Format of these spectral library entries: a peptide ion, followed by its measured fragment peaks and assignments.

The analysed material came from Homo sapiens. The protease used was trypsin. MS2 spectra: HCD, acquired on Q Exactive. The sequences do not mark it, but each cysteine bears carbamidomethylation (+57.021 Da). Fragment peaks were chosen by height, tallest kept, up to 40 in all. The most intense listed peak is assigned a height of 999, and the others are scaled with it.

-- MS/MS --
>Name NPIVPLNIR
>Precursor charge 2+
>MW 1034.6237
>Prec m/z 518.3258
M/Z & rel_int & Ion \\
612.390 & 999 & y5 \\
86.097 & 738 & imm(L/I) \\
72.082 & 709 & imm(V) \\
120.082 & 490 &  \\
711.459 & 444 & y6 \\
325.191 & 322 & b3 \\
299.063 & 265 &  \\
136.077 & 256 &  \\
308.164 & 200 & b3-NH3 \\
143.120 & 194 &  \\
129.103 & 192 &  \\
211.147 & 179 & PI internal \\
183.151 & 168 & PI-CO internal \\
824.544 & 153 & y7 \\
147.115 & 148 &  \\
159.095 & 143 &  \\
320.201 & 130 &  \\
501.303 & 130 &  \\
102.056 & 128 &  \\
84.082 & 128 &  \\
187.145 & 126 &  \\
169.100 & 120 &  \\
171.115 & 120 &  \\
175.121 & 120 & y1 \\
212.106 & 116 & b2 \\
603.289 & 102 &  \\
820.469 & 94 &  \\
84.046 & 83 &  \\
821.460 & 83 &  \\
750.372 & 79 &  \\
353.224 & 76 &  \\
130.066 & 74 &  \\
130.088 & 71 &  \\
306.698 & 70 & y5++ \\
291.140 & 68 &  \\
110.072 & 68 &  \\
446.245 & 68 &  \\
141.104 & 68 &  \\
563.337 & 67 &  \\
215.142 & 67 &  \\
Probability correct: 0.98

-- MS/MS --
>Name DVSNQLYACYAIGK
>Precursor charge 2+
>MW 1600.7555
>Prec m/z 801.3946
M/Z & rel_int & Ion \\
1073.611 & 999 &  \\
945.464 & 372 & y8 \\
848.499 & 336 &  \\
1174.650 & 321 &  \\
187.110 & 259 & a2 \\
204.137 & 253 & y2 \\
171.115 & 240 &  \\
136.077 & 208 & imm(Y) \\
782.396 & 196 & y7 \\
270.185 & 189 &  \\
129.103 & 176 & y1-H2O \\
1058.544 & 173 & y9 \\
244.169 & 171 &  \\
1175.623 & 145 &  \\
169.135 & 141 &  \\
1037.580 & 130 &  \\
215.105 & 126 & b2 \\
143.119 & 113 &  \\
147.115 & 110 & y1 \\
966.556 & 108 &  \\
1043.500 & 106 &  \\
511.259 & 105 &  \\
529.267 & 102 &  \\
330.144 & 102 & SNQ internal \\
493.248 & 101 &  \\
1200.636 & 98 &  \\
711.356 & 94 & y6 \\
355.200 & 92 &  \\
298.182 & 92 &  \\
1287.670 & 91 &  \\
317.221 & 86 & y3 \\
410.212 & 85 &  \\
466.287 & 84 &  \\
388.263 & 84 & y4 \\
1275.608 & 83 &  \\
226.164 & 78 &  \\
544.244 & 75 & b5 \\
400.223 & 75 &  \\
1036.573 & 75 &  \\
185.095 & 73 &  \\
Probability correct: 0.99